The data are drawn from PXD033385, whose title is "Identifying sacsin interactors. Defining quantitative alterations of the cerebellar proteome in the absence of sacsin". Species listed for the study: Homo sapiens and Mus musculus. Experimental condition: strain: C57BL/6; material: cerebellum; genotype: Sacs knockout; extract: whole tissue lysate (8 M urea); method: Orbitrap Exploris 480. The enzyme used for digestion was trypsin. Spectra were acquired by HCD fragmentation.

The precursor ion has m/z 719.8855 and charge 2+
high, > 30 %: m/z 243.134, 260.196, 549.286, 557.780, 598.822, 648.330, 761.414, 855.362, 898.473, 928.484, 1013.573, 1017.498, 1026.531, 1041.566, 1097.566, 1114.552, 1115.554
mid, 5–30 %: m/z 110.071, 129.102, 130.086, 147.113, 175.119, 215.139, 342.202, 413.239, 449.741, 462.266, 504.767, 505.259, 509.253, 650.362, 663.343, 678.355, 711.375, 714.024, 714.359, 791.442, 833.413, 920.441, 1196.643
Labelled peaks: 898.47 y8; 648.33 y6; 243.13 b2; 761.41 y7; 1097.57 y10; 598.82 y11++; 1026.53 y9; 549.29 y10++; 342.20 b3; 678.36 b6; 449.74 y8++; 215.14 a2; 175.12 y1; 110.07 imm H; 505.26 y9-NH3++; 462.27 y4; 1196.64 y11; 650.36 a6; 711.38 p-NH3++; 791.44 b7; 663.34 y12++; 504.77 y9-H2O++; 413.24 b4
Sequence: LEVAQHLGESTVR
Match confidence: secure
Modified residues: none | Elemental formula: C61H103N19O21 | Error: -0.8 ppm | Matched intensity: 51% | Bond coverage: 9 of 12 | Observed mass: 1437.756 Da | Peptide ends: one end was not made by the enzyme | Order not shown by the fragments: G8-E9, S10-V12